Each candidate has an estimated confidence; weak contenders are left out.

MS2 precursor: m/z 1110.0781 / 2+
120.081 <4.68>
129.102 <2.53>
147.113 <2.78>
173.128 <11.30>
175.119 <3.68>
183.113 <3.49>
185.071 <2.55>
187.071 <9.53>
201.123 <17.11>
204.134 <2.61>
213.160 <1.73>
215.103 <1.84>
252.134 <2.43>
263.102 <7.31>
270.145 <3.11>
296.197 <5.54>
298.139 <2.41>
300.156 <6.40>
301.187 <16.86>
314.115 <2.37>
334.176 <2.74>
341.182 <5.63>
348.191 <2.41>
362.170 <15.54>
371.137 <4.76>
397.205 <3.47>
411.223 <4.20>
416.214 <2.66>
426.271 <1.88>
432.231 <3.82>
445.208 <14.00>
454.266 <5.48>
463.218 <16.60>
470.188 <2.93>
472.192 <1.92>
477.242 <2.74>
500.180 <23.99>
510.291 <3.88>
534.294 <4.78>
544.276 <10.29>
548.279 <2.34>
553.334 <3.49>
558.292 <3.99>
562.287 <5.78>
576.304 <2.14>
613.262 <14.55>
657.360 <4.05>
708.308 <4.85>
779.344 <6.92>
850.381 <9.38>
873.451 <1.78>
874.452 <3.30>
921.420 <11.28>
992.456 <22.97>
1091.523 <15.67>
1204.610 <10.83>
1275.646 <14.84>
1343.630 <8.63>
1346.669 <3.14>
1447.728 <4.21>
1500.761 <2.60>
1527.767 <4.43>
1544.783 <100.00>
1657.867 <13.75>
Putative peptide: TVFDVLPTAALVAAAAC[+57.0215]AGGSTR (0.99)
Modified residues: carbamidomethylation on C17
Elemental formula: C96H159N27O31S
Theoretical neutral mass: 2218.1416 Da
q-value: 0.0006
Observed mass: 2218.142 Da
Annotation: 120.081 imm. F, 173.128 a2+, 175.119 y1+, 183.113 b2-H2O+, 201.123 b2+, 213.160 int(VL), 215.103 int(DV), 252.134 int(PTA-H2O), 263.102 int(FD), 270.145 int(PTA), 341.182 int(PTAA), 348.191 b3+, 362.170 int(VFD), 445.208 b4-H2O+, 454.266 int(PTAAL), 463.218 b4+, 477.242 y5+, 534.294 a5+, 544.276 b5-H2O+, 548.279 y6+, 553.334 int(PTAALV), 562.287 b5+, 657.360 b6-H2O+, 708.308 y7+, 779.344 y8+, 850.381 y9+, 921.420 y10+, 992.456 y11+, 1091.523 y12+, 1204.610 y13+, 1275.646 y14+, 1447.728 y16+, 1527.767 y17-NH3+, 1544.783 y17+, 1657.867 y18+

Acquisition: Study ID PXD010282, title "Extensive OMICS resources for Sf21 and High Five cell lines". Species in the dataset: Spodoptera frugiperda and Trichoplusia ni. Experimental condition: strain: Sf21; material: cells; extract: tryptic peptides, high pH reversed-phase prefractionated; method: MaxQuant Andromeda peak list, HCD FTMS. Proteolysis: trypsin. The software merged each recognised isotope cluster into one peak at charge 1.